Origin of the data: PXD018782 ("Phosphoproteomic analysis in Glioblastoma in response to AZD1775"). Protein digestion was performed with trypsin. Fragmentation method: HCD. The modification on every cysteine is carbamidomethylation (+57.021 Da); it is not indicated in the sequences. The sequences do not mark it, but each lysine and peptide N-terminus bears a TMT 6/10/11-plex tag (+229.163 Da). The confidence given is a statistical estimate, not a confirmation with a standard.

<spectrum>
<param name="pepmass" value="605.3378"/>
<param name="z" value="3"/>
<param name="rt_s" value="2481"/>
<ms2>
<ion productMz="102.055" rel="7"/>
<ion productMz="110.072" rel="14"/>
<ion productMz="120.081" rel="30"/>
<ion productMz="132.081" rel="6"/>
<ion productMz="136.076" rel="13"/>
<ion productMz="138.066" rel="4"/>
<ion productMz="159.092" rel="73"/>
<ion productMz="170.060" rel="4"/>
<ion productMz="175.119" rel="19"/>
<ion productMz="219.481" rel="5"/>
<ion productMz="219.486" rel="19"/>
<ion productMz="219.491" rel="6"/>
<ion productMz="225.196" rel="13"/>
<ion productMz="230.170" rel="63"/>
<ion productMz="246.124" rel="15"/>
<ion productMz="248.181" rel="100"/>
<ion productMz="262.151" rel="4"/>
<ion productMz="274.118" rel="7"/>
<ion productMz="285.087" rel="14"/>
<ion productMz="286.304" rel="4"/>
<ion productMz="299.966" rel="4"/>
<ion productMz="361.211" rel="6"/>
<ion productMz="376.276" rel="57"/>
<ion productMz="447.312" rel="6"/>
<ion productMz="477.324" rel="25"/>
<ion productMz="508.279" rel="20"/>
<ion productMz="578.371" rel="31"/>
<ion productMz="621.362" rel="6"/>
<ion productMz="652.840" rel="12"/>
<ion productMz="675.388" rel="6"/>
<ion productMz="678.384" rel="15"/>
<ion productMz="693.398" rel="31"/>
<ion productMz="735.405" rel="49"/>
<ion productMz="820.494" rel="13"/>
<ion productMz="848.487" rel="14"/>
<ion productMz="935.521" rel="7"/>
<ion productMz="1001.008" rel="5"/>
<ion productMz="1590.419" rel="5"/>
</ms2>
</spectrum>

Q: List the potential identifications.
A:
1. MFIGGLSWDTTK: very high

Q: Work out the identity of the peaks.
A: {"imm. F": 120.08, "imm. W": 159.09, "whole tag": 230.17, "internal-SW-CO": 246.12, "internal-SW": 274.12, "b1": 361.21, "y1": 376.28, "y2": 477.32, "b2": 508.28, "y3": 578.37, "b3": 621.36, "y4-H2O": 675.39, "b4": 678.38, "y4": 693.40, "b5": 735.41, "a6": 820.49, "b6": 848.49, "b7": 935.52}

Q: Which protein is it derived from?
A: Heterogeneous nuclear ribonucleoprotein D0 (HNRNPD, Q14103), residues 99 to 110.

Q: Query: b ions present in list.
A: b1, b2, b3, b4, b5, b6 and b7.

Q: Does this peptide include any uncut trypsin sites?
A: It has none.